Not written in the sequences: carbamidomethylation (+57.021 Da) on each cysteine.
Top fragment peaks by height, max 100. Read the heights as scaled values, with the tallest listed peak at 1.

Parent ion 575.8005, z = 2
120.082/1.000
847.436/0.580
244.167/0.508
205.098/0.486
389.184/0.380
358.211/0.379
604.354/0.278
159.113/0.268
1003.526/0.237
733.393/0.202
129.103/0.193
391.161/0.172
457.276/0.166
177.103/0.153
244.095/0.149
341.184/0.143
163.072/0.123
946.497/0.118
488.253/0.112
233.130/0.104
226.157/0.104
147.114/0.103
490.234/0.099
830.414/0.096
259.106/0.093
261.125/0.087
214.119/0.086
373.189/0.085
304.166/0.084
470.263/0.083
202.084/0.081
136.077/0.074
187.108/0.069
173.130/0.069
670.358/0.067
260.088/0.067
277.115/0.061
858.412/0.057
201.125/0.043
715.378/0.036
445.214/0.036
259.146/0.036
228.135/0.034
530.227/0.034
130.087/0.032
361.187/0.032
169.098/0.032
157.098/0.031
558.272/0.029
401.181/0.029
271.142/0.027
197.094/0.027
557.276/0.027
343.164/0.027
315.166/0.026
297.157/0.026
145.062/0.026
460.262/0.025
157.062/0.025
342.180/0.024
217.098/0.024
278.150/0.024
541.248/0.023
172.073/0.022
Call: FGVNEFVNPK
Confidence: high
Molecular formula: C54H79N13O15; Calculated monoisotopic mass: 1149.5819 Da; Error: +4.0 ppm; Intensity explained: 70%; Observed mass: 1149.586 Da; Stretches of unproven order: none
Ion assignments: F immonium 120.082 | y1-H2O 129.103 | y1-NH3 130.087 | y1 147.114 | GV internal 157.098 | a2 177.103 | b2 205.098 | VN internal 214.119 | y2-H2O 226.157 | NE internal 244.095 | y2 244.167 | GVN internal 271.142 | b3 304.166 | y3-NH3 341.184 | VNE internal 343.164 | y3 358.211 | FVN internal 361.187 | NEF internal 391.161 | b4-NH3 401.181 | y4 457.276 | VNEF internal 490.234 | b5-NH3 530.227 | y5 604.354 | y6-H2O 715.378 | y6 733.393 | y7-NH3 830.414 | y7 847.436 | y8 946.497 | y9 1003.526

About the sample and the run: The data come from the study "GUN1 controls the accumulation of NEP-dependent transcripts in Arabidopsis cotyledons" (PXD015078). This one is from Arabidopsis thaliana. The sample: strain: Col-0; genotype: wild type; material: seedlings (cotyledons); treatment: lincomycin; time: 6 days after sowing; extract: soluble protein fraction. Proteins were cut into peptides with trypsin. Spectrometer: Q Exactive.